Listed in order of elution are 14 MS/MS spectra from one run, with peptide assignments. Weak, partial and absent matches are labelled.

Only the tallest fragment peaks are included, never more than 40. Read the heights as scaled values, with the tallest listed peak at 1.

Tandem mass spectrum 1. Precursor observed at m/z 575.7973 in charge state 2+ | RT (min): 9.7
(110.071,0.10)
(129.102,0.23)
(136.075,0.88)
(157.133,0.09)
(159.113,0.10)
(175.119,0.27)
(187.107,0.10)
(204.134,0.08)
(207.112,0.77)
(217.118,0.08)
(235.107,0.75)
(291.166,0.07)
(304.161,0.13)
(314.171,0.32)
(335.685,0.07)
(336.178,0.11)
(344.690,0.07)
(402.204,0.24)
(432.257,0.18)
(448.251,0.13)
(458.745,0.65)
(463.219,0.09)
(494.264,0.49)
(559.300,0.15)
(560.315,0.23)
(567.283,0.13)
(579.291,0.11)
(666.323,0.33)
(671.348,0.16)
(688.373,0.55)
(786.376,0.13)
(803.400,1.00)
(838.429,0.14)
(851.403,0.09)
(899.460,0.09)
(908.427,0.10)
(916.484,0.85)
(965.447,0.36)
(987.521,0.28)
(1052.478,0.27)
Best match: YALDQQKER
Estimated confidence: almost certain, 99%
Next best: n/a
Precursor neutral mass: 1149.580 Da
Residues whose order the peaks leave open: none
Fragment matches: 803.400 [y6+], 136.075 [Imm-Y], 916.484 [y7+], 207.112 [a2+], 235.107 [b2+], 458.745 [y7++], 688.373 [y5+], 494.264 [y8++], 987.521 [y8+], 175.119 [y1+], 402.204 [y6++], 560.315 [y4+], 432.257 [y3+], 671.348 [y5-NH3+], 304.161 [y2+], 786.376 [y6-NH3+], 567.283 [precursor-NH3++], 336.178 [y5-NH3++], 899.460 [y7-NH3+], 463.219 [b4+], 344.690 [y5++], 335.685 [y5-H2O++]
Looks chimeric with: VSGGGQSMSSVR/2 at m/z 576.27, with 187.107 [b2+], 448.251 [y4+], 579.291 [y5+], 666.323 [y6+], 851.403 [y8+], 908.427 [y9+], 965.447 [y10+], 1052.478 [y11+]

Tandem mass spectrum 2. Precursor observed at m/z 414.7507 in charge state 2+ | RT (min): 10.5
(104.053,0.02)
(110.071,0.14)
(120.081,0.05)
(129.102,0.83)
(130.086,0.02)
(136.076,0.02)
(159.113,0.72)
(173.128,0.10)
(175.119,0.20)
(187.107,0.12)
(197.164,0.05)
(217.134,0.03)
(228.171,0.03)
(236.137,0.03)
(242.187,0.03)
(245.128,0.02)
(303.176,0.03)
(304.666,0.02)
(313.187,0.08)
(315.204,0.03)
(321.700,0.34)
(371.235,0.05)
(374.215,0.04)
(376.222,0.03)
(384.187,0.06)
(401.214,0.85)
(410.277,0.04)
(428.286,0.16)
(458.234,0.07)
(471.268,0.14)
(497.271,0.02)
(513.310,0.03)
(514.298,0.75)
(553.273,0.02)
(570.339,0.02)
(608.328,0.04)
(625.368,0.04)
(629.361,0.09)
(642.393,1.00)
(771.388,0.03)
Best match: SVKLPER
Estimated confidence: almost certain, 99%
Next best: n/a
Precursor neutral mass: 827.487 Da
Residues whose order the peaks leave open: P5-E6
Fragment matches: 642.393 [y5+], 401.214 [y3+], 514.298 [y4+], 159.113 [a2+], 321.700 [y5++], 175.119 [y1+], 428.286 [b4+], 187.107 [b2+], 313.187 [y5-NH3++], 384.187 [y3-NH3+], 371.235 [y6++], 410.277 [b4-H2O+], 625.368 [y5-NH3+], 315.204 [b3+], 242.187 [int KL], 228.171 [int VK], 497.271 [y4-NH3+]
Looks chimeric with: DKHKMPFYHPAQR/4 at m/z 414.46, with 303.176 [y2+], 374.215 [y3+], 471.268 [y4+], 608.328 [y5+], 771.388 [y6+]

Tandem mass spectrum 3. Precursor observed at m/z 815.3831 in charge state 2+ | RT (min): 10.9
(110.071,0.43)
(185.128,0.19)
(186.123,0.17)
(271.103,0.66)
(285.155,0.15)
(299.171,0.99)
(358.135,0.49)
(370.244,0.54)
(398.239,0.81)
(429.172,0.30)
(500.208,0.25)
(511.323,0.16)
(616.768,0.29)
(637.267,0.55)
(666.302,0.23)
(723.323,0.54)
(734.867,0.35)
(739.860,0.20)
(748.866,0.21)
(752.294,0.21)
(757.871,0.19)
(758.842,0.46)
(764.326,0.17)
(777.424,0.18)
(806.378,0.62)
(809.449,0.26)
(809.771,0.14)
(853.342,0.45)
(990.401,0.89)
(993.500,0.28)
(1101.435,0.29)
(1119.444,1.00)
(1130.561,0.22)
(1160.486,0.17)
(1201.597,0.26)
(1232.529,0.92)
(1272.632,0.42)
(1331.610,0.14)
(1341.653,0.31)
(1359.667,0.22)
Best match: IANVIEHTDHAASHD
Estimated confidence: almost certain, 99%
Next best: n/a
Precursor neutral mass: 1628.752 Da
Residues whose order the peaks leave open: none
Fragment matches: 1119.444 [y10+], 299.171 [b3+], 1232.529 [y11+], 990.401 [y9+], 398.239 [b4+], 271.103 [y2+], 806.378 [precursor-H2O++], 637.267 [y6+], 723.323 [y13++], 370.244 [a4+], 358.135 [y3+], 758.842 [y14++], 853.342 [y8+], 110.071 [Imm-H], 1272.632 [b12+], 1341.653 [b13-H2O+], 429.172 [y4+], 1101.435 [y10-H2O+], 616.768 [y11++], 993.500 [b9+], 1201.597 [b11+], 500.208 [y5+], 666.302 [y12++], 1359.667 [b13+], 1130.561 [b10+], 752.294 [y7+], 748.866 [b14++], 739.860 [b14-H2O++], 185.128 [b2+], 777.424 [b7+], 511.323 [b5+], 285.155 [int ANV]

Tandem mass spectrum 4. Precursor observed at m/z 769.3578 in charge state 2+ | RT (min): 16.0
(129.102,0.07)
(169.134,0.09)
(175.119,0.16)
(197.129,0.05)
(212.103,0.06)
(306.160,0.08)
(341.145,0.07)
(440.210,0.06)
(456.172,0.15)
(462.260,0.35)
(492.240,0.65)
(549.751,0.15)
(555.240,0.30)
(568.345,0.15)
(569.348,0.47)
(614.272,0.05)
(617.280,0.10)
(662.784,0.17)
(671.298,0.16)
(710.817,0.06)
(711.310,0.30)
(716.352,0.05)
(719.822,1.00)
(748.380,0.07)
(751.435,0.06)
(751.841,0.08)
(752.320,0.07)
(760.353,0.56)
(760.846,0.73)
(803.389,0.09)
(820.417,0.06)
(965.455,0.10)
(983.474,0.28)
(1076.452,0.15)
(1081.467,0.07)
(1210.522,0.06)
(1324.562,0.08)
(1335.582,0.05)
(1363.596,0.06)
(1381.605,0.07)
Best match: VPNEDYSVGDRMR
Estimated confidence: almost certain, 99%
Next best: n/a
Precursor neutral mass: 1536.701 Da
Residues whose order the peaks leave open: S7-D10
Fragment matches: 719.822 [y12++], 760.846 [precursor-NH3++], 492.240 [y8++], 760.353 [precursor-H2O++], 462.260 [y3+], 711.310 [y12-NH3++], 555.240 [b5+], 983.474 [y8+], 662.784 [y11-NH3++], 671.298 [y11++], 175.119 [y1+], 549.751 [y9++], 1076.452 [b10+], 456.172 [int PNED], 617.280 [y5-NH3+], 965.455 [y8-H2O+], 803.389 [y7-NH3+], 169.134 [a2+], 1324.562 [y11-NH3+], 306.160 [y2+], 341.145 [int PNE], 1081.467 [y9-NH3+], 710.817 [y12-H2O++], 820.417 [y7+], 1210.522 [y10-NH3+], 440.210 [b4+], 1363.596 [b12+], 212.103 [int PN], 614.272 [y10++], 197.129 [b2+], 716.352 [y6-NH3+]

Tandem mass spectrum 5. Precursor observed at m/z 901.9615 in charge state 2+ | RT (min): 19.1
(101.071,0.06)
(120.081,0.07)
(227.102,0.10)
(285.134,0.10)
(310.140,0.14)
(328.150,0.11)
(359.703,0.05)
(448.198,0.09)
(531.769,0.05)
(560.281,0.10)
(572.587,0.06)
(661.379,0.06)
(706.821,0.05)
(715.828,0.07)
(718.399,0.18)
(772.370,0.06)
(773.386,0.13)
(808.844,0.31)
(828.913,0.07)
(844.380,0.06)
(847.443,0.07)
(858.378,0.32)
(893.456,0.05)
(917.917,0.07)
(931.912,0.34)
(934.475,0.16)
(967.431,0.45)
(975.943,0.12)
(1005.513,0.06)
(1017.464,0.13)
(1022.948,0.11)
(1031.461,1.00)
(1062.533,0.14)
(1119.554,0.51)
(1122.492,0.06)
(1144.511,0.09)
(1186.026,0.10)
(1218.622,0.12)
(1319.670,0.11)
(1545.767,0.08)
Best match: FHYVPREDGGNGTLLK
Estimated confidence: highly likely, 90%
Next best: n/a
Precursor neutral mass: 1801.908 Da
Residues whose order the peaks leave open: F1-H2, V4-T13
Fragment matches: 285.134 [b2+], 448.198 [b3+], 715.828 [b13++], 828.913 [b15++], 120.081 [Imm-F], 772.370 [b14++], 706.821 [b13-H2O++], 893.456 [precursor-NH3++]
Looks chimeric with: NAEQQERHEQHGGDVFAQPETVGGASEGPFNKR/4 at m/z 902.42, with 661.379 [y5+], 718.399 [y6+], 847.443 [y7+], 934.475 [y8+], 1005.513 [y9+], 1062.533 [y10+], 1119.554 [y11+], 1122.492 [b9+], 1218.622 [y12+], 1319.670 [y13+], 1545.767 [y15+]

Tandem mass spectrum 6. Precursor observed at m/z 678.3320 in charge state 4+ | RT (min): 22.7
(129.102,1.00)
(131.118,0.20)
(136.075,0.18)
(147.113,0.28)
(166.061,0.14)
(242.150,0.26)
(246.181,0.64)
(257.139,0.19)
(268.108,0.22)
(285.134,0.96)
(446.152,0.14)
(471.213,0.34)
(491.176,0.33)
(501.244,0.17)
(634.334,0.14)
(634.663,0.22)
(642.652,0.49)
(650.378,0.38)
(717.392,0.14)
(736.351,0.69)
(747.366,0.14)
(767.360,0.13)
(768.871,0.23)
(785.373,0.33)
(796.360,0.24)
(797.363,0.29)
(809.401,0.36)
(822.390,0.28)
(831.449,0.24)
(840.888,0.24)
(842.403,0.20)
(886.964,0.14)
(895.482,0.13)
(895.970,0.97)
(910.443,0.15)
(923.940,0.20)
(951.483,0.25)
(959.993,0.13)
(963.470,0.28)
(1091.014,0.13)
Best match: FHWAKDPQSRPADFYKPDYDVK
Estimated confidence: highly likely, 90%
Next best: n/a
Precursor neutral mass: 2709.299 Da
Residues whose order the peaks leave open: F1-H2, A4-D6, P7-D13, P17-D20
Fragment matches: 129.102 [y1-H2O+], 285.134 [b2+], 736.351 [y6+], 246.181 [y2+], 642.652 [y16+++], 809.401 [y20+++], 471.213 [b3+], 491.176 [int PDYD], 785.373 [b6+], 147.113 [y1+], 963.470 [y16++], 768.871 [b13++], 923.940 [b15++], 842.403 [b14++], 257.139 [a2+], 136.075 [Imm-Y], 501.244 [int WAKD], 747.366 [y19+++], 767.360 [b6-H2O+]

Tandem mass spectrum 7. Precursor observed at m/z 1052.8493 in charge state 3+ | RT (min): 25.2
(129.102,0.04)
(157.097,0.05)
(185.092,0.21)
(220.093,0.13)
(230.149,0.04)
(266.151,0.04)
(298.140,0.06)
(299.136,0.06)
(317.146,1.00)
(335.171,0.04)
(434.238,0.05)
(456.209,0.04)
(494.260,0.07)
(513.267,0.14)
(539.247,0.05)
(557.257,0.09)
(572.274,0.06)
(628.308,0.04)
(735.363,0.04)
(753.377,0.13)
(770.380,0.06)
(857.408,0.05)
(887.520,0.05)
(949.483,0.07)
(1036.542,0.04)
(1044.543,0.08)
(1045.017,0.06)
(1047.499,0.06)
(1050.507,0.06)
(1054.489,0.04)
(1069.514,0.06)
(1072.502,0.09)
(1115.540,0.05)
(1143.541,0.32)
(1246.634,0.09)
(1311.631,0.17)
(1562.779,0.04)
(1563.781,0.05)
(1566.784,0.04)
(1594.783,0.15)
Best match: RAAEAEAASSQAPAPSVPEAPVPASAETPVPSN
Estimated confidence: highly likely, 90%
Next best: n/a
Precursor neutral mass: 3155.526 Da
Residues whose order the peaks leave open: R1-E6, S10-Q11, P13-A14, P15-V17, P18-V22, P23-T28, P29-V30, S32-N33
Fragment matches: 317.146 [y3+], 1143.541 [b12+], 185.092 [int PS], 1311.631 [b14+], 1594.783 [b17+], 513.267 [y5+], 220.093 [y2+], 1072.502 [b11+], 557.257 [int PASAET], 494.260 [int PEAPV], 770.380 [b8+], 572.274 [b12++], 298.140 [int PEA], 1069.514 [y11+], 299.136 [y3-H2O+], 1115.540 [a12+], 157.097 [int PS-CO], 857.408 [b9+], 1563.781 [y16+ M+1], 266.151 [int PAP], 456.209 [int PASAE], 628.308 [b6+], 1566.784 [a17+], 1562.779 [y16+], 1054.489 [b11-H2O+]

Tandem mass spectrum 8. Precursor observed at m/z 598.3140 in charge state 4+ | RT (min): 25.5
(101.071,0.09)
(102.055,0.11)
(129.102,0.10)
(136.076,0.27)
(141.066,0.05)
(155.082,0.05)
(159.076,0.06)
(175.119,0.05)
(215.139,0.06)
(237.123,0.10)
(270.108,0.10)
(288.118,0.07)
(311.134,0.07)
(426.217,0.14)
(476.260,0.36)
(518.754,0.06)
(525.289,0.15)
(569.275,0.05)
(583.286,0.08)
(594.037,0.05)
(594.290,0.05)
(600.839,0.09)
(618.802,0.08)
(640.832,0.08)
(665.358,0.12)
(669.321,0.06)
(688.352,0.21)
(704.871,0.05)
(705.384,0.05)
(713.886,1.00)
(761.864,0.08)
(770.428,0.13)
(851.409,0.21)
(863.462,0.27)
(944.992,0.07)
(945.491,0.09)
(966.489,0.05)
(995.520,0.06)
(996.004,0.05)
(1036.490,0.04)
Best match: ASEITYGELPEAQRALAEGKEK
Estimated confidence: highly likely, 90%
Next best: n/a
Precursor neutral mass: 2389.227 Da
Residues whose order the peaks leave open: A1-S2, G7-E8, A12-K22
Fragment matches: 713.886 [y13++], 476.260 [y13+++], 863.462 [y16++], 136.076 [Imm-Y], 770.428 [y14++], 665.358 [y12++], 102.055 [Imm-E], 129.102 [y1-H2O+], 270.108 [b3-H2O+], 600.839 [y11++], 945.491 [y17++ M+1], 101.071 [Imm-Q], 288.118 [b3+], 944.992 [y17++], 159.076 [b2+], 995.520 [y18++], 215.139 [int IT], 141.066 [b2-H2O+]

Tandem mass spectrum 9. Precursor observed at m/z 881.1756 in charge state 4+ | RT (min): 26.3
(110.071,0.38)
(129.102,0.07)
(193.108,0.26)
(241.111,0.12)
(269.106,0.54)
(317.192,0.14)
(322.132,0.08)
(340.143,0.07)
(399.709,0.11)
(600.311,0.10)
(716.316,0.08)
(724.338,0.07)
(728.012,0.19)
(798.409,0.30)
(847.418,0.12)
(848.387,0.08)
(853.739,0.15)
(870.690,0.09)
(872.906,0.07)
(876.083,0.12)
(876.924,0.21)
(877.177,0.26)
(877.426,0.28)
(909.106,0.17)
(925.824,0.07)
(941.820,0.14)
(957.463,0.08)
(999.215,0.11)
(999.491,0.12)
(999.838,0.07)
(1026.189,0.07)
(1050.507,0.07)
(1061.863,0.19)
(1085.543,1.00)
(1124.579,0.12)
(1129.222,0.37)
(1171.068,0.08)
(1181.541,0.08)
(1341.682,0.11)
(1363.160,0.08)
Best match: APREEQDSMAEVKETSTPLLQPEAPAPQSQEQ
Estimated confidence: about even, 60%
Next best: n/a
Precursor neutral mass: 3520.673 Da
Fragment matches: 877.426 [precursor-NH3++++ M+2], 877.177 [precursor-NH3++++ M+1], 876.924 [precursor-NH3++++], 1171.068 [b21++], 716.316 [y6+], 1181.541 [y11+], 1050.507 [b19++]

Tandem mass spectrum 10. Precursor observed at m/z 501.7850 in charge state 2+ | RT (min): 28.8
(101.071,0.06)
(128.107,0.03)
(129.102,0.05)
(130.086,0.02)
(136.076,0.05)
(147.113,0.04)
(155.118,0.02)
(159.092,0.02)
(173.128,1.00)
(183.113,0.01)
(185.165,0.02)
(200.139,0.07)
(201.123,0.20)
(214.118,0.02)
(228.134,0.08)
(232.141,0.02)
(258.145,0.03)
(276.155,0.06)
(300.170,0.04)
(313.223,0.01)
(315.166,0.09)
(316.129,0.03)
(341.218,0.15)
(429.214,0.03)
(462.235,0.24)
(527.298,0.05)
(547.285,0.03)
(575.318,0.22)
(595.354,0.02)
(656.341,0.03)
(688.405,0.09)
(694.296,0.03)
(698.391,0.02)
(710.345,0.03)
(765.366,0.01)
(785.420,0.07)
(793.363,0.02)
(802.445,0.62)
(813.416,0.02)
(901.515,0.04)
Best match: TVNILWEK
Estimated confidence: almost certain, 99%
Next best: n/a
Precursor neutral mass: 1001.555 Da
Residues whose order the peaks leave open: none
Fragment matches: 173.128 [a2+], 802.445 [y6+], 462.235 [y3+], 575.318 [y4+], 201.123 [b2+], 341.218 [int NIL], 688.405 [y5+], 315.166 [b3+], 228.134 [int NI], 200.139 [int NI-CO], 785.420 [y6-NH3+], 276.155 [y2+], 129.102 [y1-H2O+], 527.298 [int NILW], 147.113 [y1+], 901.515 [y7+], 300.170 [int LW], 258.145 [y2-H2O+], 316.129 [int WE], 429.214 [int LWE], 214.118 [int VN], 159.092 [Imm-W], 130.086 [y1-NH3+], 183.113 [b2-H2O+]
Looks chimeric with: GRFDSMVYSLDGR/3 at m/z 501.57, with 232.141 [y2+], 547.285 [y5+], 694.296 [b6+], 710.345 [y6+], 793.363 [b7+]

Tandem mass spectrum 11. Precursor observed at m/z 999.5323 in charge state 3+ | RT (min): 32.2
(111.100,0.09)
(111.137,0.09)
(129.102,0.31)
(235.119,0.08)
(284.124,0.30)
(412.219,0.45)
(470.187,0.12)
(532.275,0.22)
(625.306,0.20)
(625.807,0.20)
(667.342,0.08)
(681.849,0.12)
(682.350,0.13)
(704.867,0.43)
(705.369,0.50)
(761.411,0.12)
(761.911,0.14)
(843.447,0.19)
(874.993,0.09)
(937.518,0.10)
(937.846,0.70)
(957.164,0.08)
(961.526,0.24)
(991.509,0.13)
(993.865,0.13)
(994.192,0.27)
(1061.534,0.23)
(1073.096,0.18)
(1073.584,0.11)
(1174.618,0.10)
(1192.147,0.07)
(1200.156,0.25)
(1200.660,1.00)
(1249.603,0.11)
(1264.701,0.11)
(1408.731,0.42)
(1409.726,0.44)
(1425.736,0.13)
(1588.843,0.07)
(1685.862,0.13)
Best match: DAPGEKPSAPIADLILPHLGANTREANTK
Estimated confidence: highly likely, 90%
Next best: n/a
Precursor neutral mass: 2995.575 Da
Residues whose order the peaks leave open: D1-P3, G4-E5, P7-I11, A12-D13, P17-H18, G20-T28
Fragment matches: 705.369 [y13++ M+1], 412.219 [int PGEK], 1409.726 [y13+ M+1], 704.867 [y13++], 1408.731 [y13+], 129.102 [y1-H2O+], 284.124 [b3+], 994.192 [precursor-NH3+++ M+1], 1200.156 [y23++], 1061.534 [y10+], 532.275 [b11++], 625.807 [b13++ M+1], 625.306 [b13++], 761.911 [y14++ M+1], 1425.736 [b28++], 993.865 [precursor-NH3+++], 682.350 [b14++ M+1], 470.187 [b5+], 681.849 [b14++], 761.411 [y14++], 1249.603 [b13+], 1174.618 [y11+], 1588.843 [b16+]

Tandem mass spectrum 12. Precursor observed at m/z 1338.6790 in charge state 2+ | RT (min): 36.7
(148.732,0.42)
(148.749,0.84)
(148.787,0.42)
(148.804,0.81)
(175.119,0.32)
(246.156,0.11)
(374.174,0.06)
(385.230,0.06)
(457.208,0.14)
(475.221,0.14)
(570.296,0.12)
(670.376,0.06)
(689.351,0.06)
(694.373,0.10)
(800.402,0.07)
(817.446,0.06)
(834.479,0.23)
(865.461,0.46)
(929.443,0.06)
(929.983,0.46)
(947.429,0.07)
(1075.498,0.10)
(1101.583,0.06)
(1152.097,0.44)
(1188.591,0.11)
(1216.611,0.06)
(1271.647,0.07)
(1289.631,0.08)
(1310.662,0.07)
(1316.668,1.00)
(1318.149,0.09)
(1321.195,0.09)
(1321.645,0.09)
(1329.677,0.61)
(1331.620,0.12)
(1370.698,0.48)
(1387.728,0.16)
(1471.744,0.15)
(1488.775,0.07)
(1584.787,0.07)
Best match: MIETITEEQLTPQQAEFWVRAR
Estimated confidence: almost certain, 99%
Next best: n/a
Precursor neutral mass: 2675.343 Da
Residues whose order the peaks leave open: M1-I2, I5-T6, P12-E16, F17-R20
Fragment matches: 1329.677 [precursor-H2O++], 1370.698 [y11-NH3+], 929.983 [y15++], 865.461 [y14++], 1152.097 [y19++], 175.119 [y1+], 834.479 [y6+], 1387.728 [y11+], 1471.744 [y12-NH3+], 457.208 [b4-H2O+], 475.221 [b4+], 570.296 [b5-H2O+], 1188.591 [b10+], 246.156 [y2+], 1075.498 [b9+], 694.373 [y11++], 1289.631 [b11+], 947.429 [b8+], 1488.775 [y12+], 817.446 [y6-NH3+], 1101.583 [y18++], 1216.611 [y20++], 670.376 [y5-NH3+], 374.174 [b3+], 385.230 [y3-NH3+], 689.351 [b6+], 929.443 [b8-H2O+]

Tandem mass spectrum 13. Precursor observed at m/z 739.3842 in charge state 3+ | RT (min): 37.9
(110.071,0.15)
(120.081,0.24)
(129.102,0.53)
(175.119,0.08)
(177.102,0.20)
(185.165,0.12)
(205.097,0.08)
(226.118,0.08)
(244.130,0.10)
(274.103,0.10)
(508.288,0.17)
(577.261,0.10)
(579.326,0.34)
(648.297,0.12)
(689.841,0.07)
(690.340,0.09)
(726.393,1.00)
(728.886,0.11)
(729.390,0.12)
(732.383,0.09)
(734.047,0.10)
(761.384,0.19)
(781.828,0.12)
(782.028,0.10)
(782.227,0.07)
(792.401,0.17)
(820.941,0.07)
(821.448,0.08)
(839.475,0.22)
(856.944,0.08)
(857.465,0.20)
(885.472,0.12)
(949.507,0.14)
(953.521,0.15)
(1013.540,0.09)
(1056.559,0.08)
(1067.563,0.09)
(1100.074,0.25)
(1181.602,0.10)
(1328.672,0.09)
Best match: GFDKEAIKFNNNIFAFVNK
Estimated confidence: highly likely, 90%
Next best: n/a
Precursor neutral mass: 2215.131 Da
Residues whose order the peaks leave open: G1-F2, D3-E5, K8-N12, I13-K19
Fragment matches: 129.102 [y1-H2O+], 120.081 [Imm-F], 177.102 [a2+], 761.384 [b7+], 648.297 [b6+], 244.130 [y2-NH3+], 577.261 [b5+], 690.340 [b12++ M+1], 821.448 [y7-NH3+], 205.097 [b2+], 689.841 [b12++]

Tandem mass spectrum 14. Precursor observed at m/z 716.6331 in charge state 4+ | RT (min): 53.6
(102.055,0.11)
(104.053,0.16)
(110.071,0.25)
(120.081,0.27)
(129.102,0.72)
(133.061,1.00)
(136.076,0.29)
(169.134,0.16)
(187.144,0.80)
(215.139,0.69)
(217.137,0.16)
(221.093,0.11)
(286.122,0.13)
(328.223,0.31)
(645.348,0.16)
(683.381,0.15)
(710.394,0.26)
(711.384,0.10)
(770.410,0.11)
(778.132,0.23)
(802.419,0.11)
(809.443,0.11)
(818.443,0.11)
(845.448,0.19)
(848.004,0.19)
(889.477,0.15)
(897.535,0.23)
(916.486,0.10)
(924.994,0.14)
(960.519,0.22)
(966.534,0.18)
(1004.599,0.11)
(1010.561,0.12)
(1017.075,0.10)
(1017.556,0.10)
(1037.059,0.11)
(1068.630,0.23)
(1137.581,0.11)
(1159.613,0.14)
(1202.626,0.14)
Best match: TLLMSPAMVAAAALTGKVSDAREVFSLN
Estimated confidence: highly likely, 90%
Next best: n/a
Precursor neutral mass: 2862.503 Da
Residues whose order the peaks leave open: T1-L2, P6-V9, L14-L27
Fragment matches: 133.061 [y1+], 187.144 [a2+], 215.139 [b2+], 328.223 [b3+], 120.081 [Imm-F], 960.519 [y19++], 845.448 [y16-NH3++], 104.053 [Imm-M], 889.477 [y17++], 1159.613 [y23++], 924.994 [y18++], 102.055 [Imm-E], 818.443 [y15++], 802.419 [y24+++], 809.443 [y15-H2O++], 916.486 [y18-NH3++]

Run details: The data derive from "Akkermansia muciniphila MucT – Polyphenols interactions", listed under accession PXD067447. The sample material stems from Akkermansia muciniphila ATCC BAA-835. Digestion was done with trypsin. The peptide ions were fragmented by HCD; the mass spectrometer was Orbitrap Exploris 480.